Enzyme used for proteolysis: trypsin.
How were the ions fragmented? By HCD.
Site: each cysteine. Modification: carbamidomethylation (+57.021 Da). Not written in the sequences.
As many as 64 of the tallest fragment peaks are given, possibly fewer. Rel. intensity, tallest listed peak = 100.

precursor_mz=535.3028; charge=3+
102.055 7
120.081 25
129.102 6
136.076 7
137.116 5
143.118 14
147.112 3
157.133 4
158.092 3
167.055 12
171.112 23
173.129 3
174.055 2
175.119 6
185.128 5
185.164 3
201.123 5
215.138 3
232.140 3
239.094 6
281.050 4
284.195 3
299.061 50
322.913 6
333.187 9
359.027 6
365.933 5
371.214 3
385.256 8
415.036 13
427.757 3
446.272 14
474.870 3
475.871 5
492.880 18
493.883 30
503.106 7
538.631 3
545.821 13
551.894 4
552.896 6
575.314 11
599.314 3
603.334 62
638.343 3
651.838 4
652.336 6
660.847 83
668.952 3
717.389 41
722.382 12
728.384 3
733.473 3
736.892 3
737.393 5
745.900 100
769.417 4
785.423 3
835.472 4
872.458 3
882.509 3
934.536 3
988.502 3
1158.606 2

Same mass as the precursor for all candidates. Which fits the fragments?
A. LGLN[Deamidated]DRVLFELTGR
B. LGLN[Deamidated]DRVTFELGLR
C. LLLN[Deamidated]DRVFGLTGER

A; LGLN[Deamidated]DRVLFELTGR.

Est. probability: 99%
Labelled peaks: E immonium (102.055); F immonium (120.081); a2 (143.118); y1-NH3 (158.092); b2 (171.112); y1 (175.119); int LT (215.138); y2 (232.140); b3 (284.195); y3 (333.187); y4 (446.272); y9++ (545.821); y5 (575.314); y10++ (603.334); y11-H2O++ (651.838); b6-H2O (652.336); y11++ (660.847); y12++ (717.389); y6 (722.382); y13-H2O++ (736.892); y13-NH3++ (737.393); y13++ (745.900); b7 (769.417); y7 (835.472); b8 (882.509); y8 (934.536); b10 (1158.606)